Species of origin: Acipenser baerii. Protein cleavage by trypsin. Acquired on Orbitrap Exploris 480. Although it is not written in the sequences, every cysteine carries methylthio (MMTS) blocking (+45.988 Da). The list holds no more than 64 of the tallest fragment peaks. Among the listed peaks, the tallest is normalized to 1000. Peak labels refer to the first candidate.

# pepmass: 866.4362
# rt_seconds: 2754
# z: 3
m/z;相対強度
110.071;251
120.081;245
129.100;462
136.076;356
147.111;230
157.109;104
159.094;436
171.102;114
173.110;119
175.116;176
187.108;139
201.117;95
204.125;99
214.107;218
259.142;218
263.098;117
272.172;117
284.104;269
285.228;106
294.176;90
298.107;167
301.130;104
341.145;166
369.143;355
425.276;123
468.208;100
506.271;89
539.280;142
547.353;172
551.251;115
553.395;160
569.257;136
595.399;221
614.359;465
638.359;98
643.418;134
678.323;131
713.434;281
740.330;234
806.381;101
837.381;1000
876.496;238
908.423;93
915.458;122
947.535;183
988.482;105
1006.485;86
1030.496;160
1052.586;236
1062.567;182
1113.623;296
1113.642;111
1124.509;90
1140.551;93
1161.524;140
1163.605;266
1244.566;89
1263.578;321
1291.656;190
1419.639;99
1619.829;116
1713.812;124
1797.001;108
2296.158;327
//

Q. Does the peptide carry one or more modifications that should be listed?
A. No, there is none to report.

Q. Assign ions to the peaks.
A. 175.116 (y1 +R), 272.172 (y2 +P), 614.359 (y6), 713.434 (y7 +V), 876.496 (y8 +Y), 947.535 (y9 +A), 1062.567 (y10 +D), 1163.605 (y11 +T), 1291.656 (y12 +Q), 1619.829 (y15 +QSI), 301.130 (b2 +WN), 157.109 (y1-H2O), 1140.551 (y21-NH3(2+)), 284.104 (b2-NH3), 678.323 (int(PDTNHI)), 110.071 (Imm-H), 136.076 (Imm-Y), 159.094 (Imm-W)

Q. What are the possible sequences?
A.
- WNPDTNHIQSIQTDAYVGSVVPR (very likely)

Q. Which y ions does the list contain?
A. y1, y2, y6, y7, y8, y9, y10, y11, y12 and y15.

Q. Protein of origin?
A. Regucalcin (EOD39_15638, A0A444V7S6, Acipenser ruthenus), residues 42 to 64 (not unique: other genes encoding it, 1).

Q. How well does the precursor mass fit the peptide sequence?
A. The deviation from the calculated m/z of 866.4296 is +7.6 ppm.

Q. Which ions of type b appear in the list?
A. b2.